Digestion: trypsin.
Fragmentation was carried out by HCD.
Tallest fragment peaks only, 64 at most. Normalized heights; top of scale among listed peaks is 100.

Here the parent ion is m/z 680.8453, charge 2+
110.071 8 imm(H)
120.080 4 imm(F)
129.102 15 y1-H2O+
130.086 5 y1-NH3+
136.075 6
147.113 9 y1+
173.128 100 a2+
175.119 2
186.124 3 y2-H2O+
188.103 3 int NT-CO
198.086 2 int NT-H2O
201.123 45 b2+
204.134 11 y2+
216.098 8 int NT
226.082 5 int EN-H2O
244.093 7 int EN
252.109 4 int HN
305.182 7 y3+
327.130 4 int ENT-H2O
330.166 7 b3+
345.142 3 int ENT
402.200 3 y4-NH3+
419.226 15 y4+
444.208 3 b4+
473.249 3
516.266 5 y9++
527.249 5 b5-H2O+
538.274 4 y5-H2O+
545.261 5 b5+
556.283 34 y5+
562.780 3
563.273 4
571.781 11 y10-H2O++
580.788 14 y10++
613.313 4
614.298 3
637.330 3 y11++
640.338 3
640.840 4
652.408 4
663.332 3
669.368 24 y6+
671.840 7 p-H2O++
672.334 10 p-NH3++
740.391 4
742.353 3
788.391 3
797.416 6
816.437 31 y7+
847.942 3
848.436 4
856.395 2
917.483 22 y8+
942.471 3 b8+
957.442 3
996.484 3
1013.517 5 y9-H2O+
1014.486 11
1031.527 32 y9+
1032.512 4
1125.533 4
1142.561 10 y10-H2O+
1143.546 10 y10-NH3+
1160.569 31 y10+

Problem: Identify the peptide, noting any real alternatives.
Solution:
1. SLENTFIHNTGK - firm, 99%